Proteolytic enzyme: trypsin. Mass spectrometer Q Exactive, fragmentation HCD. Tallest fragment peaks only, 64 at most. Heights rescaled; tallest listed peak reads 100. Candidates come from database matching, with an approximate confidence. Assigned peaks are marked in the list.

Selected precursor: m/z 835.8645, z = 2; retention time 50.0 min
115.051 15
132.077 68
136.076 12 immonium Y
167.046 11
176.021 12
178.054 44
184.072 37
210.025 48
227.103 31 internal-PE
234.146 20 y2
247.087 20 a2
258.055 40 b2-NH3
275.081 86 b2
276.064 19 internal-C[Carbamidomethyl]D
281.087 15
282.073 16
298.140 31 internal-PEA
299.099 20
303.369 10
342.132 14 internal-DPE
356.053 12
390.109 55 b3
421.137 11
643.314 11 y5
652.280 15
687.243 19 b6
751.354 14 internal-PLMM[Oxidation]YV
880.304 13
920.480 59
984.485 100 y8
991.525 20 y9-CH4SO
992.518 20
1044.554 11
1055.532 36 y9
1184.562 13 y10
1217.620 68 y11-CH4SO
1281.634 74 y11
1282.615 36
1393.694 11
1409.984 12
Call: NC[Carbamidomethyl]DPEAPLMM[Oxidation]YVSK
Conf.: 0.95
Runners-up: NC[Carbamidomethyl]DPEAPLM[Oxidation]MYVSK, probability 0.05
Modifications: carbamidomethylation on C2 and oxidation on M10
Formula: C70H111N17O24S3
Calculated monoisotopic mass: 1669.7150 Da
Intensity explained: 58%
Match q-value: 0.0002
Precursor neutral mass: 1669.714 Da
Residues the ladder does not order: N1-C2, P7-M9, M10-V12, S13-K14